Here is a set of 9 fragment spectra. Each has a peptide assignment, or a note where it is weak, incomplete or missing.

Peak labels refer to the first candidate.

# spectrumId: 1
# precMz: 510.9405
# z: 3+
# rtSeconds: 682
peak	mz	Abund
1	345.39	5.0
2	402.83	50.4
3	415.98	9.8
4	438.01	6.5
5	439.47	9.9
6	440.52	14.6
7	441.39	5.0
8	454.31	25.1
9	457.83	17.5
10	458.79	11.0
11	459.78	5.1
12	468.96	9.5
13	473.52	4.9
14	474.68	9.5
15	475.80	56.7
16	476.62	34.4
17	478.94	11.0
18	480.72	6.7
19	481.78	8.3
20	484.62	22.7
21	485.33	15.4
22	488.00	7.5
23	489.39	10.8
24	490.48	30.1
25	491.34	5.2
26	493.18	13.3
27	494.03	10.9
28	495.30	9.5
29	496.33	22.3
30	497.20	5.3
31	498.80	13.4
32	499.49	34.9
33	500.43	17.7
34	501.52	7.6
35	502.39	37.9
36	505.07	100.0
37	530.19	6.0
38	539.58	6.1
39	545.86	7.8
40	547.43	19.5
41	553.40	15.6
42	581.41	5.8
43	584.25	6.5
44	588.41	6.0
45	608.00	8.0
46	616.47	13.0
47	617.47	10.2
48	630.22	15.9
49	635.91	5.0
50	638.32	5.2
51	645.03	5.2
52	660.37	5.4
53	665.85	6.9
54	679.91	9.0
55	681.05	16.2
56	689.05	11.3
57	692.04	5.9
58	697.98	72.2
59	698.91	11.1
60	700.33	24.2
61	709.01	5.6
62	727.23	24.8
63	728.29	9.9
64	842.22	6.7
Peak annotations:
- 454.31: y4+
- 553.40: y5+
- 402.83: y7++
- 547.43: y10++
- 697.98: y13++
- 727.23: b7+
- 842.22: b8+
- 638.32: b12++
- 689.05: b13++ or y13-H2O++
- 505.07: prec-H2O+++
- 728.29: b7+ iso1
Peptide candidates:
  K[Label:13C(6)15N(2)]GEDSSDDK[Label:13C(6)15N(2)]VVVTK[Label:13C(6)15N(2)], probability 0.99

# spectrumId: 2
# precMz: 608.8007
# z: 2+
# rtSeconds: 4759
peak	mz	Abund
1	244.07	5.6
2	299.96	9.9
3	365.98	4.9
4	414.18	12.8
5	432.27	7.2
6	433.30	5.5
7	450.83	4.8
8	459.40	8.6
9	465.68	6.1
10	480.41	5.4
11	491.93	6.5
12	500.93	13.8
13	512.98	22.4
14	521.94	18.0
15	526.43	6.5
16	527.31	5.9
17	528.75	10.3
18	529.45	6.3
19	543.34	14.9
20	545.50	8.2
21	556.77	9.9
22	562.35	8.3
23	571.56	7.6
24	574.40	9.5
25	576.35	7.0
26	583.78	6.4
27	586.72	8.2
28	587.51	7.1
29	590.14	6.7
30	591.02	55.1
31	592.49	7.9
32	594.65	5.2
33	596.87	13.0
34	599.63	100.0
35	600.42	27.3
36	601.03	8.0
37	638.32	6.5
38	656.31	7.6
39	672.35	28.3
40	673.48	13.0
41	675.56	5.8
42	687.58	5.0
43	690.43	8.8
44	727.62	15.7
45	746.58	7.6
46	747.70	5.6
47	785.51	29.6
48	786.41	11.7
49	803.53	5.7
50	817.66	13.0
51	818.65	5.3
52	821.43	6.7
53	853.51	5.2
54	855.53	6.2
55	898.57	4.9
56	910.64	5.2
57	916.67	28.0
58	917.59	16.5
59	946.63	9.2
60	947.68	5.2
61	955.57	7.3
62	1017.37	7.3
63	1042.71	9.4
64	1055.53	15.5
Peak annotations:
- 543.34: y4+
- 672.35: y5+
- 785.51: y6+
- 898.57: y7+
- 955.57: y8+
- 1042.71: y9+
- 521.94: y9++
- 432.27: b5+
- 545.50: b6+
- 526.43: y4-NH3+
- 244.07: b3-H2O+
- 414.18: b5-H2O+
- 656.31: b7-H2O+
- 599.63: prec-H2O++
- 673.48: y5+ iso1
- 786.41: y6+ iso1
Peptide candidates:
  SSSGLLEWDSK[Label:13C(6)15N(2)], probability 0.99

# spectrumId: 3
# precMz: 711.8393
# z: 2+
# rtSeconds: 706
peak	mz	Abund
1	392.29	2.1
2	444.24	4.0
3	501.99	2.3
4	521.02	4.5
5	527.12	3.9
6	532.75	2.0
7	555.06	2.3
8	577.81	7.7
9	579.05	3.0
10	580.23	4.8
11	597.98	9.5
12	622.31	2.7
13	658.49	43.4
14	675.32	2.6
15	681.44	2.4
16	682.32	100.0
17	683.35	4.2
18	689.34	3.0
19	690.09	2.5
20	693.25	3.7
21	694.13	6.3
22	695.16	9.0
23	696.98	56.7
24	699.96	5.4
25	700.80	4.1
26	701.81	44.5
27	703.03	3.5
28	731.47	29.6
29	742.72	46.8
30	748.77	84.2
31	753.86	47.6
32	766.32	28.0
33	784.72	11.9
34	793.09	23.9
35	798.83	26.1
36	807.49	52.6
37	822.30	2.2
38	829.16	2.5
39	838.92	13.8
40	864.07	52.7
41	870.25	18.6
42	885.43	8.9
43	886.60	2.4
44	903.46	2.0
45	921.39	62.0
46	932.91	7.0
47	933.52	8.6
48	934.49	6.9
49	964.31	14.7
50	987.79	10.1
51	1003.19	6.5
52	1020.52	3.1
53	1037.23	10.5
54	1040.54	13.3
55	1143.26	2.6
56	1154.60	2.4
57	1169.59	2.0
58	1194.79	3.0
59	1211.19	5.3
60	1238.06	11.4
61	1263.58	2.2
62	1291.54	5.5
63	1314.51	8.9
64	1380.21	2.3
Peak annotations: no ion series assigned
Peptide candidates: none found

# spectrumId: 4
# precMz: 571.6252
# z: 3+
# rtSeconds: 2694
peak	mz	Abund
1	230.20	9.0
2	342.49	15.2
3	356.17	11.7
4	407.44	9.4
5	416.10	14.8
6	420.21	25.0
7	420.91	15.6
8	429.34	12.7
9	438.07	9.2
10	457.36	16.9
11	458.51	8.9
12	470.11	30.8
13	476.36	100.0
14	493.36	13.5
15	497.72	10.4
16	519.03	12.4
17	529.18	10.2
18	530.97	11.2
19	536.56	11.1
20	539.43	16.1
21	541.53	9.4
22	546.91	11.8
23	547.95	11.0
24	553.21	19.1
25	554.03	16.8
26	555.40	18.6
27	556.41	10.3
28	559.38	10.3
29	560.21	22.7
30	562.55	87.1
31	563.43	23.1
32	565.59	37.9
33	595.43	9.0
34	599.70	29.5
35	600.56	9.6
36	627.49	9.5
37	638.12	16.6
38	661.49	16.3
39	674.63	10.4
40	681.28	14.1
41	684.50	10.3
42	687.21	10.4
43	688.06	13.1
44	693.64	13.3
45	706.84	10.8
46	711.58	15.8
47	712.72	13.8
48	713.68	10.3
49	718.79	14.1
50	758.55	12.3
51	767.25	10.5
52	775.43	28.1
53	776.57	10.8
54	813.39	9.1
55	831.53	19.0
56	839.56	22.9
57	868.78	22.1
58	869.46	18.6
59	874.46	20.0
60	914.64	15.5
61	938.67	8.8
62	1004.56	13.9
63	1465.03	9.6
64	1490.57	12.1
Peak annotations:
- 661.49: y7+
- 775.43: y8+
- 874.46: y9+
- 438.07: y9++
- 711.58: b6+
- 839.56: b7+
- 938.67: b8+
- 470.11: b8++
- 555.40: b10++
- 565.59: prec-H2O+++
- 776.57: y8+ iso1
Peptide candidates:
  AHLM[Oxidation]EIQVNGGTVAEK, probability 0.30
  SGPPGPPGAPGMPPGGR[Methyl]GR, probability 0.25
Different peptides fit this precursor.

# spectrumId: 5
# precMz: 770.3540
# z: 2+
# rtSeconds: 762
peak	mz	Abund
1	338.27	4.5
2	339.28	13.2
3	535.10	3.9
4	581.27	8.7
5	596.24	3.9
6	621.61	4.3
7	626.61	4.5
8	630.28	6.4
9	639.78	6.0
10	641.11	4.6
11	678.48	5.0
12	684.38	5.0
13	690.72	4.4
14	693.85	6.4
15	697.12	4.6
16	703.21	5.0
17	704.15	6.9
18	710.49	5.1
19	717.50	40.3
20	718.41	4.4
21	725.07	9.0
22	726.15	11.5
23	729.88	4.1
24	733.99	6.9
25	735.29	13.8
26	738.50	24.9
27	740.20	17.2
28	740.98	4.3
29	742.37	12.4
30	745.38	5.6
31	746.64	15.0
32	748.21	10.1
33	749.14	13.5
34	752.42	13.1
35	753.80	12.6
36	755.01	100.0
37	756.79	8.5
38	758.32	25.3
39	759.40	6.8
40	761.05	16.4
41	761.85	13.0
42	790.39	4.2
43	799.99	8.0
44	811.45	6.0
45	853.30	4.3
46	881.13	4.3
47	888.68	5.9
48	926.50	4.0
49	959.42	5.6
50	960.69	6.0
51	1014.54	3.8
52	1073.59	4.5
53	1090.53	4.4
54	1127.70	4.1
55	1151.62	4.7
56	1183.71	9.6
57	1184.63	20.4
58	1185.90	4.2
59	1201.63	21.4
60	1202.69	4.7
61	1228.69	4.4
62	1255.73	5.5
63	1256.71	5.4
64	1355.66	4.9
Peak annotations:
- 581.27: y6+
- 710.49: y7+
- 811.45: y8+
- 926.50: y9+
- 1127.70: y11+
- 1184.63: y12+
- 1255.73: y13+
- 959.42: b10+
- 1073.59: b12+
- 1201.63: b13+
- 1355.66: b15+
- 338.27: b4-H2O+
- 596.24: b7-H2O+
- 1183.71: b13-H2O+
- 339.28: y3+ or b4-NH3+
- 1202.69: b13+ iso1
- 1256.71: y13+ iso1
Peptide candidates:
  GVQAGNSDTEGGQPGR[Label:13C(6)15N(4)], probability 0.99

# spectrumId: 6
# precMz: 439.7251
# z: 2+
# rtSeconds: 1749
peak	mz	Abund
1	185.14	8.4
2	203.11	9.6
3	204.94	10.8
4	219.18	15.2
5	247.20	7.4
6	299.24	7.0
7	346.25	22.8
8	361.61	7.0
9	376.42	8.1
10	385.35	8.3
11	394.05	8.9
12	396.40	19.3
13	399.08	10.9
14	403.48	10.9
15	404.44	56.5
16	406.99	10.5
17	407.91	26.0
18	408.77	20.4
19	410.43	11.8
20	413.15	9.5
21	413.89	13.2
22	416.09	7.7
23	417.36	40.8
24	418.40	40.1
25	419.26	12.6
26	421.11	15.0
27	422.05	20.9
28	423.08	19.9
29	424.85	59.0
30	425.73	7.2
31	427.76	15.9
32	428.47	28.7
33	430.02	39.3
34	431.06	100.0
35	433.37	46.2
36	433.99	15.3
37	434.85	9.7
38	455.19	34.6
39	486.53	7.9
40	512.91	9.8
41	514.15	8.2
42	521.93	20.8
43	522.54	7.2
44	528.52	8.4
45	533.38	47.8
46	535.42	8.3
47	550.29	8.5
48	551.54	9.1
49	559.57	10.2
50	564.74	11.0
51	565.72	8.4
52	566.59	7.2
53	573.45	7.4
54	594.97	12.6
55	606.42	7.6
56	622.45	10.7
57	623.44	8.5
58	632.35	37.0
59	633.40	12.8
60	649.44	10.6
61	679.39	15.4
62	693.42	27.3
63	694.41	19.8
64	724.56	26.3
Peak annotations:
- 185.14: y1+
- 299.24: y2+
- 533.38: y4+
- 632.35: y5+
- 247.20: b2+
- 346.25: b3+
- 433.37: b4+
- 219.18: a2+
- 431.06: prec-H2O++
- 633.40: y5+ iso1
Peptide candidates:
  M[Oxidation]VVSFNR[Label:13C(6)15N(4)], probability 0.98

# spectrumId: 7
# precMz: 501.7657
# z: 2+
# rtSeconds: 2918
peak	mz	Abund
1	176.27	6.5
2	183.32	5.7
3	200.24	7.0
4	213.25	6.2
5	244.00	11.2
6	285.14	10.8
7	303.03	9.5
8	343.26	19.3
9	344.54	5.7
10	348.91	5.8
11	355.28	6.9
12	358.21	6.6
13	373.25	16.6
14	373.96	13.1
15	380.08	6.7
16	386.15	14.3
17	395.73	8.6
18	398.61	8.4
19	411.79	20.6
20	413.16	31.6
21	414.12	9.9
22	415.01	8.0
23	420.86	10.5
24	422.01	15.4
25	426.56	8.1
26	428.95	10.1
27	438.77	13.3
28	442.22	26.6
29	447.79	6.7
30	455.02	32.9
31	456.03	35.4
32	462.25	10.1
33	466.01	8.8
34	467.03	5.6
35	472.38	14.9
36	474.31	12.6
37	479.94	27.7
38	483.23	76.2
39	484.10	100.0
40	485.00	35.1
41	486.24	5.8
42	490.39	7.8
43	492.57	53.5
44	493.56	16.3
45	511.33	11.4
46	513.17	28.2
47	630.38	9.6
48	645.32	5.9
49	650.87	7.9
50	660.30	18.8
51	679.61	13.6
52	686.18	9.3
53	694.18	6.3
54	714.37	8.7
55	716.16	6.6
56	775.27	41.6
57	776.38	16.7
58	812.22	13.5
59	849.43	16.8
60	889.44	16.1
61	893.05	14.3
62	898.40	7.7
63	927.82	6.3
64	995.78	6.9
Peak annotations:
- 355.28: y3+
- 442.22: y4+
- 513.17: y5+
- 660.30: y6+
- 775.27: y7+
- 889.44: y8+
- 343.26: b3+
- 490.39: b4+
- 630.38: b6-H2O+
- 200.24: a2+
- 492.57: prec-H2O++
- 776.38: y7+ iso1
Peptide candidates:
  LNDFASAVR[Label:13C(6)15N(4)], probability 0.99

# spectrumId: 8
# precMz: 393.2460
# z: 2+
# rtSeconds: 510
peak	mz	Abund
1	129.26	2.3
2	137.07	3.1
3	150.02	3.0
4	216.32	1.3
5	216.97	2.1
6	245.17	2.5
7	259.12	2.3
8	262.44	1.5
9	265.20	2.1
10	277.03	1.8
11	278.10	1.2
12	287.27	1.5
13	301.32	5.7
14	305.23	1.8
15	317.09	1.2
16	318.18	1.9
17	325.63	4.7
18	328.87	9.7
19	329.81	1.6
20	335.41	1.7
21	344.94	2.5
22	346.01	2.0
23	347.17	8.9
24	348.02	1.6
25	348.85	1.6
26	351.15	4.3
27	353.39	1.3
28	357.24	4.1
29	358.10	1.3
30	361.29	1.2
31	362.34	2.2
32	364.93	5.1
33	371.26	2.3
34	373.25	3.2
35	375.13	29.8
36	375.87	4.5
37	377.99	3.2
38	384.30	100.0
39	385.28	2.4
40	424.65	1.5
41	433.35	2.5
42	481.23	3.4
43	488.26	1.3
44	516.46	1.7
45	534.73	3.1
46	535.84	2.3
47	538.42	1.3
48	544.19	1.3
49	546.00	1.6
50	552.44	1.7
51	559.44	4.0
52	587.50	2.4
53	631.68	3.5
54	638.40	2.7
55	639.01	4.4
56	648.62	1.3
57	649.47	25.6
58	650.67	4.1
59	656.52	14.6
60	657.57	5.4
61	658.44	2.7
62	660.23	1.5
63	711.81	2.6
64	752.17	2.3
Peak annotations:
- 649.47: y7+
- 362.34: b4+
- 433.35: b5+
- 384.30: prec-H2O++
Peptide candidates:
  K[Label:13C(6)15N(2)]PAGATPK[Label:13C(6)15N(2)], probability 0.99

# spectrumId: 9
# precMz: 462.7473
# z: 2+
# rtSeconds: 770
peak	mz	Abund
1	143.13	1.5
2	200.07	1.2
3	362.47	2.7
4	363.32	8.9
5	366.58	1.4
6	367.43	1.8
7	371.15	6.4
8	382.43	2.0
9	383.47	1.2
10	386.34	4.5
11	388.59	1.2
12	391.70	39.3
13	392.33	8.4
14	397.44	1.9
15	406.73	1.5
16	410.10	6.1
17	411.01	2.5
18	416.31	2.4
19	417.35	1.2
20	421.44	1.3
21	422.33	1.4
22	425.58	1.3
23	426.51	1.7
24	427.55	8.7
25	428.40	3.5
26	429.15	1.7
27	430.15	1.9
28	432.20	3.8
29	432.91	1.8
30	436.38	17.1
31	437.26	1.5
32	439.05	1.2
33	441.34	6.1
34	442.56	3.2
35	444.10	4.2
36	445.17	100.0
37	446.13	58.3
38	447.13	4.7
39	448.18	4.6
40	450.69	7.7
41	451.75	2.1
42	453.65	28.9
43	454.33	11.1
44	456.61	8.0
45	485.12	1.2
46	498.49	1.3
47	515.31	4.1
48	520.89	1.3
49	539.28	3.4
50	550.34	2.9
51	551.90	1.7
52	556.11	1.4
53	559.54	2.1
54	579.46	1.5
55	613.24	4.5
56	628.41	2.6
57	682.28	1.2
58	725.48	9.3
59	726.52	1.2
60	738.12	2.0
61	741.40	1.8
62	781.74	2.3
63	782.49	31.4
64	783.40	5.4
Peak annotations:
- 386.34: y4+
- 515.31: y5+
- 628.41: y6+
- 725.48: y7+
- 363.32: y7++
- 782.49: y8+
- 391.70: y8++
- 427.55: y9++
- 539.28: b6+
- 392.33: b5-H2O+
- 453.65: prec-H2O++
- 726.52: y7+ iso1
- 783.40: y8+ iso1
Peptide candidates:
  AAGPLESSGK[Label:13C(6)15N(2)], probability 0.99

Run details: The sample was sourced from Mus musculus. RNA pull-down to identify proteins binding the lncRNA Pax6os1 in the mouse insulinoma beta cell line MIN6. In vitro transcribed aptamer-tagged Pax6os1 or a control Slc16a1 3' UTR RNA was incubated with heavy or light SILAC-labelled MIN6 lysates respectively, and the eluates were mixed and analysed in two replicate sets. Experimental condition: strain: MIN6; material: cell lysate; treatment: RNA pull-down; bait: Pax6os1 (heavy) mixed with Slc16a1 3' UTR control (light). Enzyme used for proteolysis: trypsin. Precursors were fragmented using CID; instrument: Orbitrap Fusion. The fragment scans are low resolution (about ±0.5 m/z).